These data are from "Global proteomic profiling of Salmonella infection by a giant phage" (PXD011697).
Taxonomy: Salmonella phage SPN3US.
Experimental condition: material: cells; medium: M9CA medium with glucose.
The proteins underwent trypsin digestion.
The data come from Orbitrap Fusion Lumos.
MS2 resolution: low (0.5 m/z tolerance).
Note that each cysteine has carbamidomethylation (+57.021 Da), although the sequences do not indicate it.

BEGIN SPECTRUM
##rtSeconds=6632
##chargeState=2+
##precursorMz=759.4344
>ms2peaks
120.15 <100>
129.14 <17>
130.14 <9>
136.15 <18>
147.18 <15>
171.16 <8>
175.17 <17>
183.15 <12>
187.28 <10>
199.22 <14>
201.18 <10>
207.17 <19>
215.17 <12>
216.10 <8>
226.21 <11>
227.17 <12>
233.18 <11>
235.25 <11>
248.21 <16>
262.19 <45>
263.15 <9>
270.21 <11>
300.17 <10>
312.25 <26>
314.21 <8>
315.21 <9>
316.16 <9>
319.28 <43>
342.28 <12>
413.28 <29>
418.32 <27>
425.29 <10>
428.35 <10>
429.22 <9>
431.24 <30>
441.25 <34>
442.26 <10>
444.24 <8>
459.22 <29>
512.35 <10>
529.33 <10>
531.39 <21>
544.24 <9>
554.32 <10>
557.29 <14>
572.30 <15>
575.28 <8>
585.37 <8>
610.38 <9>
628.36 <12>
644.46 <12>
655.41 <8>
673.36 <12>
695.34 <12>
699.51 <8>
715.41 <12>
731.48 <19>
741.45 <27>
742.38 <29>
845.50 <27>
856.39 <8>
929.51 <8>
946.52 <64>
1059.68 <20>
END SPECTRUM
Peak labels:
147.18,y1 +K
248.21,y2 +T
319.28,y3 +A
418.32,y4 +V
531.39,y5 +L
644.46,y6 +L
731.48,y7 +S
845.50,y8 +N
946.52,y9 +T
1059.68,y10 +L
312.25,b3 +(-17.03)-QLS
459.22,b4 +F
572.30,b5 +L
673.36,b6 +T
129.14,y1-H2O
207.17,b2-H2O
441.25,b4-H2O
554.32,b5-H2O
655.41,b6-H2O
856.39,b8-H2O
431.24,a4
120.15,imm. F
Peptide call: (-17.03)-QLSFLTNSLLVATK
Match probability: 0.99
Formula: C70H116N16O21 | Share of listed intensity explained: 52% | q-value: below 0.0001 | Species: Salmonella phage | Order taken from the database: Q1-S3